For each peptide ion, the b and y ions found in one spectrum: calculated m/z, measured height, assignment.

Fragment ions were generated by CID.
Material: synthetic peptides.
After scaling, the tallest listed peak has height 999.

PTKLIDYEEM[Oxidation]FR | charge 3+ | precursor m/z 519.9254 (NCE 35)
175.119 [50] = y1
199.108 [50] = b2
277.189 [50] = b5^2
299.636 [20] = y4^2
322.187 [220] = y2
327.203 [60] = b3
334.703 [290] = b6^2
364.158 [20] = y5^2
416.234 [210] = b7^2
440.287 [80] = b4
445.689 [200] = y6^2
469.223 [300] = y3
480.755 [280] = b8^2
503.203 [40] = y7^2
545.277 [100] = b9^2
553.371 [160] = b5
559.745 [10] = y8^2
598.265 [999] = y4
616.287 [20] = y9^2
618.794 [50] = b10^2
668.398 [230] = b6
680.334 [290] = y10^2
692.329 [20] = b11^2
727.308 [609] = y5
730.858 [559] = y11^2
831.461 [90] = b7
890.371 [280] = y6
960.504 [40] = b8
1005.398 [80] = y7
1118.482 [10] = y8

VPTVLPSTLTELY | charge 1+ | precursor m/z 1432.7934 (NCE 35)
510.329 [50] = b5
607.381 [30] = b6
694.413 [50] = b7
795.461 [40] = b8
908.545 [200] = b9
923.472 [719] = y8
1009.593 [90] = b10
1036.556 [250] = y9
1135.625 [30] = y10
1138.635 [539] = b11
1251.719 [999] = b12
1333.725 [70] = y12

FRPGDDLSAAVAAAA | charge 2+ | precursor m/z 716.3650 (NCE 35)
565.285 [40] = b11^2
573.278 [10] = b5
600.804 [180] = b12^2
636.323 [549] = b13^2
642.831 [50] = y14^2
671.841 [999] = b14^2
688.305 [290] = b6
959.458 [20] = b9
1128.553 [50] = y13
1129.564 [50] = b11
1200.601 [20] = b12

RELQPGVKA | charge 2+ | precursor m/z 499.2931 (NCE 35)
218.150 [190] = y2
286.151 [20] = b2
312.677 [20] = b5^2
317.218 [20] = y3
341.188 [60] = b6^2
374.240 [10] = y4
390.722 [30] = b7^2
399.235 [40] = b3
454.769 [10] = b8^2
471.293 [250] = y5
527.294 [500] = b4
624.346 [10] = b5
681.368 [190] = b6
712.435 [10] = y7
780.436 [999] = b7
841.478 [10] = y8

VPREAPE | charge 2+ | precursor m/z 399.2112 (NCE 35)
148.060 [10] = y1
197.128 [40] = b2
245.113 [909] = y2
277.158 [60] = b5^2
316.150 [40] = y3
325.685 [410] = b6^2
349.677 [370] = y6^2
353.230 [30] = b3
482.272 [40] = b4
553.309 [999] = b5
601.294 [100] = y5
650.362 [10] = b6
698.347 [350] = y6

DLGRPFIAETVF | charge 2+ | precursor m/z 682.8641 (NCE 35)
265.155 [28] = y2
442.241 [28] = b4
495.245 [14] = y4
500.267 [28] = b9^2
550.790 [253] = b10^2
566.282 [42] = y5
568.809 [28] = y10^2
600.325 [999] = b11^2
625.351 [28] = y11^2
799.446 [98] = b7
870.483 [42] = b8
923.487 [28] = y8
999.526 [84] = b9
1100.573 [98] = b10
1199.642 [28] = b11

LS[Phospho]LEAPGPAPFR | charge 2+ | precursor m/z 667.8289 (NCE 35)
281.090 [10] = b2
371.206 [10] = y7^2
406.724 [20] = y8^2
419.240 [150] = y3
490.277 [10] = y4
523.216 [90] = b4
527.788 [20] = y10^2
587.330 [50] = y5
594.253 [160] = b5
611.287 [50] = y11^2
644.352 [50] = y6
741.404 [999] = y7
812.441 [200] = y8
845.380 [10] = b8
916.418 [60] = b9
941.484 [50] = y9
1054.568 [20] = y10
1160.539 [20] = b11

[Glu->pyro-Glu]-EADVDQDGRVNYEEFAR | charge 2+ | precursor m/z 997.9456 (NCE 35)
393.224 [80] = y3
397.172 [20] = b4
512.199 [10] = b5
522.267 [120] = y4
592.296 [10] = y9^2
620.807 [869] = y10^2
651.310 [50] = y5
678.321 [30] = y11^2
742.350 [999] = y12^2
799.863 [60] = y13^2
814.373 [70] = y6
849.398 [839] = y14^2
906.911 [40] = y15^2
928.416 [120] = y7
968.407 [70] = b9
1027.484 [130] = y8
1067.475 [40] = b10
1181.518 [40] = b11
1344.582 [30] = b12
1473.624 [70] = b13
1602.667 [80] = b14
1749.735 [10] = b15
1820.772 [40] = b16

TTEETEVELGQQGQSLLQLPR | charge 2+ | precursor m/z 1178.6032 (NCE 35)
385.256 [300] = y3
461.188 [20] = b4
513.314 [320] = y4
626.398 [529] = y5
691.278 [40] = b6
739.482 [210] = y6
783.934 [20] = y14^2
790.346 [130] = b7
826.515 [539] = y7
897.989 [20] = y16^2
919.389 [160] = b8
948.513 [30] = y17^2
954.573 [130] = y8
1011.595 [719] = y9
1013.034 [280] = y18^2
1032.473 [310] = b9
1077.556 [50] = y19^2
1089.495 [130] = b10
1139.653 [470] = y10
1217.553 [150] = b11
1267.712 [250] = y11
1324.733 [999] = y12
1345.612 [290] = b12
1402.633 [80] = b13
1437.817 [470] = y13
1530.692 [260] = b14
1566.860 [549] = y14
1617.724 [100] = b15
1665.928 [160] = y15
1730.808 [240] = b16
1794.971 [30] = y16
1843.892 [290] = b17
1971.951 [460] = b18

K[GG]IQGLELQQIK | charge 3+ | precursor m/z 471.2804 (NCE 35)
147.113 [130] = y1
258.661 [50] = y4^2
260.197 [130] = y2
271.158 [90] = b4^2
315.203 [410] = y5^2
327.700 [430] = b5^2
356.229 [180] = b2
379.724 [160] = y6^2
388.255 [250] = y3
392.222 [519] = b6^2
436.266 [140] = y7^2
448.764 [450] = b7^2
464.777 [280] = y8^2
484.288 [80] = b3
512.793 [300] = b8^2
516.314 [609] = y4
528.806 [80] = y9^2
541.309 [200] = b4
576.822 [310] = b9^2
585.348 [120] = y10^2
629.398 [599] = y5
633.364 [999] = b10^2
654.393 [300] = b5
758.441 [380] = y6
783.436 [230] = b6
896.520 [20] = b7
928.546 [10] = y8

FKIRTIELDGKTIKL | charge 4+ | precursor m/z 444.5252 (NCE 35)
132.102 [30] = y1
187.144 [30] = y3^2
201.479 [20] = y5^3
237.668 [20] = y4^2
258.829 [20] = y7^3
260.197 [60] = y2
273.182 [30] = b4^2
276.171 [70] = b2
296.848 [10] = b7^3
323.705 [10] = b5^2
330.226 [709] = y6^2
373.281 [60] = y3
377.232 [30] = y10^3
380.247 [90] = b6^2
387.740 [210] = y7^2
389.255 [40] = b3
391.892 [20] = b10^3
434.591 [20] = b11^3
462.949 [30] = y12^3
468.273 [10] = b12^3
474.329 [120] = y4
501.311 [979] = b8^2
505.968 [20] = b13^3
508.803 [50] = y9^2
543.342 [420] = y14^3
545.356 [40] = b4
548.666 [350] = b14^3
558.824 [999] = b9^2
565.345 [20] = y10^2
587.335 [60] = b10^2
602.424 [60] = y5
615.869 [10] = y11^2
646.404 [10] = b5
651.382 [50] = b11^2
659.445 [30] = y6
693.919 [80] = y12^2
701.906 [10] = b12^2
758.448 [80] = b13^2
759.488 [30] = b6
774.472 [70] = y7
888.530 [30] = b7

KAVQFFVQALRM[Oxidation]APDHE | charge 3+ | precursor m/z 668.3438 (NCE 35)
285.119 [128] = y2
299.208 [42] = b3
410.739 [64] = b7^2
474.769 [21] = b8^2
497.199 [128] = y4
510.287 [42] = b9^2
528.251 [42] = y9^2
566.829 [42] = b10^2
568.236 [64] = y5
574.335 [64] = b5
592.280 [85] = y10^2
641.814 [298] = y11^2
644.880 [128] = b11^2
715.272 [213] = y6
718.398 [42] = b12^2
721.403 [64] = b6
753.916 [298] = b13^2
788.882 [213] = y13^2
802.443 [42] = b14^2
820.472 [128] = b7
852.912 [361] = y14^2
859.956 [510] = b15^2
871.373 [638] = y7
902.446 [319] = y15^2
928.485 [765] = b16^2
937.965 [999] = y16^2
948.530 [42] = b8
1019.567 [21] = b9
1055.494 [21] = y9